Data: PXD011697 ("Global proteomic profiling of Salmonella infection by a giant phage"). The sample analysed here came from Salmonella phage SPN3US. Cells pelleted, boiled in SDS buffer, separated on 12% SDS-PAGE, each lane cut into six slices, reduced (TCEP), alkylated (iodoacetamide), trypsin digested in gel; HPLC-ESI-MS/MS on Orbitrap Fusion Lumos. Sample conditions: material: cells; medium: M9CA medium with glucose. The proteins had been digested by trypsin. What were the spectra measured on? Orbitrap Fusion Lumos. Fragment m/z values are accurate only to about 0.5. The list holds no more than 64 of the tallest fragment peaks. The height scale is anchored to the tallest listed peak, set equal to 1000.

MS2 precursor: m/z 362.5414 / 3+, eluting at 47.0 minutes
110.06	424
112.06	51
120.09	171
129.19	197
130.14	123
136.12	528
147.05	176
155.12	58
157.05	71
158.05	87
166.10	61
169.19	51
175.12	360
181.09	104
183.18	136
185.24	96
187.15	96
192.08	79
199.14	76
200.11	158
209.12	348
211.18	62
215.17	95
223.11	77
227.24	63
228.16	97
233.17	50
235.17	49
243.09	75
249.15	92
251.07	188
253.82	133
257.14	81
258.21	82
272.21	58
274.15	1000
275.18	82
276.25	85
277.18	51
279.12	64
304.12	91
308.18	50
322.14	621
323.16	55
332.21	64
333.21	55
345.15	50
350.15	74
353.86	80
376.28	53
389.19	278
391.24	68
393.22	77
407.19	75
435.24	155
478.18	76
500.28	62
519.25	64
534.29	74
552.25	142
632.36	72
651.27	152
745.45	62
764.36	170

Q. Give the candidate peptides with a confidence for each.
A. LAHLVYDVR (0.99)

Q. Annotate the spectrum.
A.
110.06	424 imm(H)
112.06	51 ?
120.09	171 ?
129.19	197 ?
130.14	123 ?
136.12	528 imm(Y)
147.05	176 ?
155.12	58 ?
157.05	71 ?
158.05	87 y1-NH3
166.10	61 ?
169.19	51 ?
175.12	360 y1
181.09	104 ?
183.18	136 ?
185.24	96 b2
187.15	96 ?
192.08	79 ?
199.14	76 ?
200.11	158 ?
209.12	348 b4-H2O++
211.18	62 ?
215.17	95 ?
223.11	77 ?
227.24	63 ?
228.16	97 ?
233.17	50 ?
235.17	49 ?
243.09	75 ?
249.15	92 ?
251.07	188 ?
253.82	133 ?
257.14	81 y2-NH3
258.21	82 ?
272.21	58 ?
274.15	1000 y2
275.18	82 ?
276.25	85 ?
277.18	51 ?
279.12	64 ?
304.12	91 b3-H2O
308.18	50 ?
322.14	621 b3
323.16	55 ?
332.21	64 ?
333.21	55 ?
345.15	50 ?
350.15	74 ?
353.86	80 ?
376.28	53 ?
389.19	278 y3
391.24	68 ?
393.22	77 ?
407.19	75 ?
435.24	155 b4
478.18	76 ?
500.28	62 ?
519.25	64 ?
534.29	74 b5
552.25	142 y4
632.36	72 ?
651.27	152 y5
745.45	62 ?
764.36	170 y6

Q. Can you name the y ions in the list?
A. y1, y2, y3, y4, y5 and y6.

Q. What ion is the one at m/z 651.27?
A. It is y5 at m/z 651.27: the last 5 residues (VYDVR), charge 1+.